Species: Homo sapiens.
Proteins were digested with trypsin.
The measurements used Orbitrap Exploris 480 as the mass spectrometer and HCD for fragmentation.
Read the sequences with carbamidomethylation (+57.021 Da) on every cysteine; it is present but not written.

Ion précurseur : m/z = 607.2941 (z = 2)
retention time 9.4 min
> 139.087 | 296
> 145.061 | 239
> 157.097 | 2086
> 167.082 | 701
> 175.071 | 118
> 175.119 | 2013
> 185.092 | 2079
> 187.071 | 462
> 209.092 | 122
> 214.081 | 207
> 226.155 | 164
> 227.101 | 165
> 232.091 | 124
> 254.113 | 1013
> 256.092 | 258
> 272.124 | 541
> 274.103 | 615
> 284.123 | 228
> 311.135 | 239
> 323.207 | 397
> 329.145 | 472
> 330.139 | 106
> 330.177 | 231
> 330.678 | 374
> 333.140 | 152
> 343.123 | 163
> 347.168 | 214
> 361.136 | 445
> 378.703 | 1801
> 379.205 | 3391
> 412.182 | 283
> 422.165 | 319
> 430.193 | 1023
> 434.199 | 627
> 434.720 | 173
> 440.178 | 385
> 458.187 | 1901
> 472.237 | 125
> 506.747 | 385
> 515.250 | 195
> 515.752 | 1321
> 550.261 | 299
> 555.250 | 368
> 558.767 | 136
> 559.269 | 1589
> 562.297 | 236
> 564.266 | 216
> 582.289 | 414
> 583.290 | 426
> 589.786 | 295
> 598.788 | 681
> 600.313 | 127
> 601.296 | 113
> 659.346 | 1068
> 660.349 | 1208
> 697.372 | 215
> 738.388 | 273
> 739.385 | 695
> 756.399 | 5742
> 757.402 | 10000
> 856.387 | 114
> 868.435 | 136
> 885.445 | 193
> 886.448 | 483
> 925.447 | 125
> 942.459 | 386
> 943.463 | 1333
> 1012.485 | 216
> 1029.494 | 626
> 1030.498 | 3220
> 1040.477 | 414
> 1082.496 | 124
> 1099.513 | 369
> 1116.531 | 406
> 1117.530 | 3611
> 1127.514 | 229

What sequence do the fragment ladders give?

Converting the precursor at m/z 607.2941 (2+) to neutral mass gives 1212.574 Da.

y series | from C-terminus | start H2O + H+ (19.018):
y1 175.119: +156.101 = R
y3 347.168: +172.049 = a gap (could be D + G, in either order)
y4 434.199: +87.031 = S
y5 562.297: +128.098 = K
y6 659.346: +97.049 = P
y7 756.399: +97.053 = P
y8 885.445: +129.046 = E
y9 942.459: +57.014 = G
y10 1029.494: +87.035 = S
y11 1116.531: +87.037 = S
Delta (MH+ - last y): 97.05 = P

b ladder (N-terminus first), start = proton (1.007):
b2 185.092: +184.085 = a gap (could be P + S, in either order)
b3 272.124: +87.032 = S
b4 329.145: +57.021 = G
b5 458.187: +129.042 = E

Result: PSSGEPPKS[172.049]R, incomplete where a mass is shown.

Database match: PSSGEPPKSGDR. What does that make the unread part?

- GD: calculated 172.048, observed 172.049
Peptide mass: 1212.573 Da (calculated).

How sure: high
Ions assigned:
| m/z | ion |
|---|---|
| 145.06 | SG internal |
| 157.10 | a2 |
| 167.08 | b2-H2O |
| 175.07 | SS internal |
| 175.12 | y1 |
| 185.09 | b2 |
| 187.07 | GE internal |
| 209.09 | EP-H2O internal |
| 214.08 | SSG-H2O internal |
| 226.16 | PK internal |
| 227.10 | EP internal |
| 232.09 | SSG internal |
| 254.11 | b3-H2O |
| 256.09 | SGE-H2O internal |
| 272.12 | b3 |
| 274.10 | SGE internal |
| 284.12 | GEP internal |
| 311.14 | b4-H2O |
| 323.21 | PPK internal |
| 329.15 | b4 |
| 330.14 | y3-NH3 |
| 330.18 | y6++ |
| 347.17 | y3 |
| 361.14 | SSGE internal |
| 378.70 | y7++ |
| 430.19 | a5 |
| 434.20 | y4 |
| 440.18 | b5-H2O |
| 458.19 | b5 |
| 515.25 | y10++ |
| 558.77 | y11++ |
| 562.30 | y5 |
| 582.29 | PPKSGD internal |
| 659.35 | y6 |
| 738.39 | y7-H2O |
| 756.40 | y7 |
| 885.45 | y8 |
| 942.46 | y9 |
| 1029.49 | y10 |
| 1116.53 | y11 |